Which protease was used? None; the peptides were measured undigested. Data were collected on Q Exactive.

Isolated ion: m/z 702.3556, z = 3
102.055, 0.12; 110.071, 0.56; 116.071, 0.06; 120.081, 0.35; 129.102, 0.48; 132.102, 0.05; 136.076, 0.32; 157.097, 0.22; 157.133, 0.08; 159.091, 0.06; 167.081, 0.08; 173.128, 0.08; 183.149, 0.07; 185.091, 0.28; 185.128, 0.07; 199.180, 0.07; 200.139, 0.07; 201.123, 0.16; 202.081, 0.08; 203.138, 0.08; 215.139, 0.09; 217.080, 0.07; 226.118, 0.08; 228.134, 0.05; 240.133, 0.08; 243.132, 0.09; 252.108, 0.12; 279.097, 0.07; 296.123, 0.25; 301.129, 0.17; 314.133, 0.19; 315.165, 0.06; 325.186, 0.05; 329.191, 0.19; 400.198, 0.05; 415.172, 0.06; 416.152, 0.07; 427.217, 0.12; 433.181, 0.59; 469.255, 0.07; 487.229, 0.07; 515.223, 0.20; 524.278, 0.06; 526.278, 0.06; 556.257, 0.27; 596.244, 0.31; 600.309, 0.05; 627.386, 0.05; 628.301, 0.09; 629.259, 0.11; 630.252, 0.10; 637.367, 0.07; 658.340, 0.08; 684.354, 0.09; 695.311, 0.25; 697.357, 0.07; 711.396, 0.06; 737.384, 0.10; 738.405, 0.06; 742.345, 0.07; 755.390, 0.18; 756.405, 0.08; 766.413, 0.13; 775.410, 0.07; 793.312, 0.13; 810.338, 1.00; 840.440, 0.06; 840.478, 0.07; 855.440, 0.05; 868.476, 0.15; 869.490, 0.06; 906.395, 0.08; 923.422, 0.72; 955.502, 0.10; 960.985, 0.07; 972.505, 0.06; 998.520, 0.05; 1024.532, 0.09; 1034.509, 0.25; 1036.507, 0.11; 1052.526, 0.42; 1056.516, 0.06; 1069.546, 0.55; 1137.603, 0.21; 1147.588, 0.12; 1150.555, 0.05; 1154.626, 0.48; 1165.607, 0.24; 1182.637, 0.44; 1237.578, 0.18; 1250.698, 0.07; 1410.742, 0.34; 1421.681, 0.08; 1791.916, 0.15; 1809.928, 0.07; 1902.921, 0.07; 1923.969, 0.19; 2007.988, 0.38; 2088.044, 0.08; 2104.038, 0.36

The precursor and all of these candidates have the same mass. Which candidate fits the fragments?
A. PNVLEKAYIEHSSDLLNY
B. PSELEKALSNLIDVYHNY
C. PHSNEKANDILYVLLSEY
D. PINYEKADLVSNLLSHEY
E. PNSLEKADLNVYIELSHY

B (PSELEKALSNLIDVYHNY). b and y ions with a match: 4 for A, 25 for B, 2 for C, 3 for D and 2 for E.

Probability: 0.99
Interpreted peaks: 810.338 y6, 923.422 y7, 433.181 y3, 110.071 imm. H, 1069.546 b10, 1182.637 b11, 1052.526 b10-NH3, 2007.988 y17, 1410.742 b13, 136.076 imm. Y, 596.244 y4, 185.091 b2, 556.257 b5, 296.123 y2, 695.311 y5, 1165.607 b11-NH3, 157.097 a2, 515.223 internal DVYH, 1923.969 b17, 314.133 b3, 755.390 b7, 1237.578 y10, 301.129 internal YH, 201.123 internal LS, 868.476 b8, 1791.916 y15, 793.312 y6-NH3, 252.108 internal HN, 427.217 b4, 102.055 imm. E, 1036.507 y8, 955.502 b9, 737.384 b7-H2O, 243.132 internal EL, 684.354 b6, 215.139 internal EL-CO, 906.395 y7-NH3, 202.081 internal SN, 167.081 b2-H2O, 157.133 internal AL-CO, 173.128 internal LS-CO, 200.139 internal KA, 469.255 b9-H2O++, 840.478 a8, 217.080 internal SE, 416.152 y3-NH3, 697.357 b13-NH3++, 960.985 y16++, 185.128 internal AL, 279.097 y2-NH3, 1809.928 b16, 415.172 y3-H2O, 526.278 b10-H2O++, 315.165 internal LSN, 400.198 internal VYH, 1150.555 y9, 228.134 internal NL